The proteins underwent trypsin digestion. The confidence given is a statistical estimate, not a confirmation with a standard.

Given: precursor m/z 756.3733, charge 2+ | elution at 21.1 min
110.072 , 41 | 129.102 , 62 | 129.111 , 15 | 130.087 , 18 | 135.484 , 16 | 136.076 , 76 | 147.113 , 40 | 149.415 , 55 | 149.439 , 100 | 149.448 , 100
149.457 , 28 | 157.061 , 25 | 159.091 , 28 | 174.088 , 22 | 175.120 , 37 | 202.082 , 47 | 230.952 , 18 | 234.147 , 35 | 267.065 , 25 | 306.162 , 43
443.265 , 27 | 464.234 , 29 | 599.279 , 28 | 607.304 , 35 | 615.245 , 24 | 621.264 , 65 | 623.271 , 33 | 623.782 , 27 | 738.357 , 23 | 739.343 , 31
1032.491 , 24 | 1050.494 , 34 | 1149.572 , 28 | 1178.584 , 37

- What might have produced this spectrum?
  WFKDDKEVTESK 99%

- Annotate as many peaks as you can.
  y1-18 129.102
y1-17 130.087
y1 147.113
Imm-W 159.091
y2 234.147
a2 306.162
y4 464.234
y9-18 1032.491
y9 1050.494
b9 1149.572
y10 1178.584

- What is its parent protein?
  PDGF- and VEGF-receptor related, isoform J (Pvr, E1JHB7), residues 797 to 808 (other genes whose proteins hold it: 2).